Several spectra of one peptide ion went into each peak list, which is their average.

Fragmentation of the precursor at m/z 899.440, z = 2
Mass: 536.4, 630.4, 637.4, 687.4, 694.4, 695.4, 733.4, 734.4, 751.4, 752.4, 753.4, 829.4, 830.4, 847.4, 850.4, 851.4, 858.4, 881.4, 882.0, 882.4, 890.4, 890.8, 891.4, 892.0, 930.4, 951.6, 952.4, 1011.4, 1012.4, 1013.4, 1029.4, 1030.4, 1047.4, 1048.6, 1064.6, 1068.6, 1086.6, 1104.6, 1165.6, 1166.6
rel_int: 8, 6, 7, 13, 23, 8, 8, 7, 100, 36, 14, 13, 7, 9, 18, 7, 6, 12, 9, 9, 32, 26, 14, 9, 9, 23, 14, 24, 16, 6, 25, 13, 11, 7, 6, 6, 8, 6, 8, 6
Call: AGEM[Oxidation]VETLTVGGTTM[Oxidation]IR (confidence 0.99)
Mods: oxidation on M4 and oxidation on M15
Calculated mass: 1796.8648 Da
Explained intensity: 62%
Organism: Danio rerio
Labelled peaks: y4 = 536.4 | y5 = 637.4 | y6 = 694.4 | y7 = 751.4 | y8 = 850.4 | y9 = 951.6 | y10 = 1064.6 | y11 = 1165.6 | b8 = 847.4 | b10 = 1047.4 | b11 = 1104.6 | y7-18 = 733.4 | b8-18 = 829.4 | b9-18 = 930.4 | b11-18 = 1086.6 | precursor-18^2 = 890.4 | y6 isotope = 695.4 | y7 isotope = 752.4 | y8 isotope = 851.4 | y9 isotope = 952.4 | b10 isotope = 1048.6 | y11 isotope = 1166.6

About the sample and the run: The sample was obtained from Danio rerio. Fragmentation was carried out by CID. Fragment m/z values are accurate only to about 0.5.